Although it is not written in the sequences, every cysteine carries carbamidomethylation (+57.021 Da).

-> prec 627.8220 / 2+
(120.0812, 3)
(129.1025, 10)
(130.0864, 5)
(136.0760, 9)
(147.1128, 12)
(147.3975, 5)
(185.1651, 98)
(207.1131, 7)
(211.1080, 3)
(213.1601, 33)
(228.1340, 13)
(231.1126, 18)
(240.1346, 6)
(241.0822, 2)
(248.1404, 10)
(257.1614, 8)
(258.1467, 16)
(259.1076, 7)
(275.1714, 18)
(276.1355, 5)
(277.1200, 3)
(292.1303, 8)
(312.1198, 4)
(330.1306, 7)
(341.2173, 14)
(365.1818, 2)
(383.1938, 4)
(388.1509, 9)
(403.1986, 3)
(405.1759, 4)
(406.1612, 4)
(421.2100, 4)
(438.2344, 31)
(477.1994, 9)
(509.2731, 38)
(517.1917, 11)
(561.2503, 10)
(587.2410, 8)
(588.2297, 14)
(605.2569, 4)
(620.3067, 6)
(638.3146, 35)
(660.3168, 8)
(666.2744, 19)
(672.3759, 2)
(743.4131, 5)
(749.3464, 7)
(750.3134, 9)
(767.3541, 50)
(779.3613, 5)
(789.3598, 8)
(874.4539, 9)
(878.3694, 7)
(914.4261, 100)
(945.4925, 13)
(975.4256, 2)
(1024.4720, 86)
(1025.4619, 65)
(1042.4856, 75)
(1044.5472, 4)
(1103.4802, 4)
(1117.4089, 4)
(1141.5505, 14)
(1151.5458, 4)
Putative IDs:
1) LVQFEEAYQK [0.99]
Modifications: none | Calculated mass: 1253.6292 Da | Mass error: +0.2 ppm | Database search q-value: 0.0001 | Measured neutral mass: 1253.629 Da
Peaks accounted for: 120.0812 -> imm F | 129.1025 -> y1-H2O | 130.0864 -> y1-NH3 | 136.0760 -> imm Y | 147.1128 -> y1 | 185.1651 -> a2 | 213.1601 -> b2 | 228.1340 -> internal-VQ | 248.1404 -> internal-QF-CO | 257.1614 -> y2-H2O | 258.1467 -> y2-NH3 | 259.1076 -> internal-FE-H2O | 275.1714 -> y2 | 276.1355 -> internal-QF | 277.1200 -> internal-FE | 292.1303 -> internal-YQ | 312.1198 -> internal-EEA-H2O | 330.1306 -> internal-EEA | 341.2173 -> b3 | 388.1509 -> internal-FEE-H2O | 405.1759 -> internal-QFE | 406.1612 -> internal-FEE | 421.2100 -> y3-NH3 | 438.2344 -> y3 | 477.1994 -> internal-FEEA | 509.2731 -> y4 | 620.3067 -> y5-H2O | 638.3146 -> y5 | 749.3464 -> y6-H2O | 767.3541 -> y6 | 914.4261 -> y7 | 1024.4720 -> y8-H2O | 1025.4619 -> y8-NH3 | 1042.4856 -> y8 | 1141.5505 -> y9

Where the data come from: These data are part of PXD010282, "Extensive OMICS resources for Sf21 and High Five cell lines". Organisms in this study: Spodoptera frugiperda and Trichoplusia ni. Conditions of this sample: strain: High Five; material: cells; extract: tryptic peptides, high pH reversed-phase prefractionated; method: MaxQuant Andromeda peak list, HCD FTMS. Digest: trypsin. Note that fragments of known charge are reported as if singly charged.